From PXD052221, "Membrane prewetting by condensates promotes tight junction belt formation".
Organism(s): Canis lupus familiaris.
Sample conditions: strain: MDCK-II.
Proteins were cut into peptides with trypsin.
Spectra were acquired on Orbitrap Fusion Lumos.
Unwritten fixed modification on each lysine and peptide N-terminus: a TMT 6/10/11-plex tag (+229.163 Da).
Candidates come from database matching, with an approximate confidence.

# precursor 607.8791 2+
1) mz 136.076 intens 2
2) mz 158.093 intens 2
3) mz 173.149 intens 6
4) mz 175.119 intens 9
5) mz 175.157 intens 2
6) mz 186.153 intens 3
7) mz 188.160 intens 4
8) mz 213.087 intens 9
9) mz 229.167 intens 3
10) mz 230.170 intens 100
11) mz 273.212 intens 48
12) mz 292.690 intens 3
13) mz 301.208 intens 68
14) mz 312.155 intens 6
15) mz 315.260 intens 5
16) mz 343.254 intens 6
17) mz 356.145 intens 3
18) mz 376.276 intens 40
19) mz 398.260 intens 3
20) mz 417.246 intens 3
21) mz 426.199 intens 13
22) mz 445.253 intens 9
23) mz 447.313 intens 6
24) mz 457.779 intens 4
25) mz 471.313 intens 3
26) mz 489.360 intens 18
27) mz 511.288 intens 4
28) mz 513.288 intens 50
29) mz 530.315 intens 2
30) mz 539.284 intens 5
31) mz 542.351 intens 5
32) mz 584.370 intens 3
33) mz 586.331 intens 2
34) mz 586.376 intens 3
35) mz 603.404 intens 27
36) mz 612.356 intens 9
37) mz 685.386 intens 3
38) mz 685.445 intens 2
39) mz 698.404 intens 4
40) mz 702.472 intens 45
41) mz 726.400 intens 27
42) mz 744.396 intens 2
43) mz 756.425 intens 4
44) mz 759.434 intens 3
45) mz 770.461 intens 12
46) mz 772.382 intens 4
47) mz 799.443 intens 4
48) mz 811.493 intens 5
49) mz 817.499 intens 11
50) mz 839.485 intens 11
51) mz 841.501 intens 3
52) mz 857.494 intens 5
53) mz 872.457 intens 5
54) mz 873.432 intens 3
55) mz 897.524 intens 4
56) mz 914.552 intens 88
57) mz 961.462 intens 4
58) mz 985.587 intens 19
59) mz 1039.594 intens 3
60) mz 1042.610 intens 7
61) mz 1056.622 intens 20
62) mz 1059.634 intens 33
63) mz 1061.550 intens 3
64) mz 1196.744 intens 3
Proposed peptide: APDVNIK
Estimated probability: 99%
Modified residues: only the fixed ones; Molecular formula: C49[13C]8H97N11[15N]2O15; Precursor mass error: +0.0 ppm; Cleavages seen: 6 of 6; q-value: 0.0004; From protein: AHNAK nucleoprotein (AHNAK, A0A8C0MJ24); Position in protein: 2734-2740
Matched peaks:
1) mz 136.076 intens 2 (unassigned)
2) mz 158.093 intens 2 (unassigned)
3) mz 173.149 intens 6 (unassigned)
4) mz 175.119 intens 9 (unassigned)
5) mz 175.157 intens 2 (unassigned)
6) mz 186.153 intens 3 (unassigned)
7) mz 188.160 intens 4 (unassigned)
8) mz 213.087 intens 9 (PD internal)
9) mz 229.167 intens 3 (unassigned)
10) mz 230.170 intens 100 (whole tag)
11) mz 273.212 intens 48 (a1)
12) mz 292.690 intens 3 (unassigned)
13) mz 301.208 intens 68 (b1)
14) mz 312.155 intens 6 (PDV internal)
15) mz 315.260 intens 5 (unassigned)
16) mz 343.254 intens 6 (unassigned)
17) mz 356.145 intens 3 (unassigned)
18) mz 376.276 intens 40 (y1)
19) mz 398.260 intens 3 (b2)
20) mz 417.246 intens 3 (unassigned)
21) mz 426.199 intens 13 (PDVN internal)
22) mz 445.253 intens 9 (unassigned)
23) mz 447.313 intens 6 (unassigned)
24) mz 457.779 intens 4 (y6(2+))
25) mz 471.313 intens 3 (unassigned)
26) mz 489.360 intens 18 (y2)
27) mz 511.288 intens 4 (unassigned)
28) mz 513.288 intens 50 (b3)
29) mz 530.315 intens 2 (unassigned)
30) mz 539.284 intens 5 (PDVNI internal)
31) mz 542.351 intens 5 (unassigned)
32) mz 584.370 intens 3 (unassigned)
33) mz 586.331 intens 2 (unassigned)
34) mz 586.376 intens 3 (y3-17)
35) mz 603.404 intens 27 (y3)
36) mz 612.356 intens 9 (b4)
37) mz 685.386 intens 3 (unassigned)
38) mz 685.445 intens 2 (y4-17)
39) mz 698.404 intens 4 (a5)
40) mz 702.472 intens 45 (y4)
41) mz 726.400 intens 27 (b5)
42) mz 744.396 intens 2 (unassigned)
43) mz 756.425 intens 4 (unassigned)
44) mz 759.434 intens 3 (unassigned)
45) mz 770.461 intens 12 (unassigned)
46) mz 772.382 intens 4 (unassigned)
47) mz 799.443 intens 4 (unassigned)
48) mz 811.493 intens 5 (a6)
49) mz 817.499 intens 11 (y5)
50) mz 839.485 intens 11 (b6)
51) mz 841.501 intens 3 (unassigned)
52) mz 857.494 intens 5 (unassigned)
53) mz 872.457 intens 5 (unassigned)
54) mz 873.432 intens 3 (unassigned)
55) mz 897.524 intens 4 (y6-17)
56) mz 914.552 intens 88 (y6)
57) mz 961.462 intens 4 (unassigned)
58) mz 985.587 intens 19 (unassigned)
59) mz 1039.594 intens 3 (unassigned)
60) mz 1042.610 intens 7 (unassigned)
61) mz 1056.622 intens 20 (unassigned)
62) mz 1059.634 intens 33 (unassigned)
63) mz 1061.550 intens 3 (unassigned)
64) mz 1196.744 intens 3 (unassigned)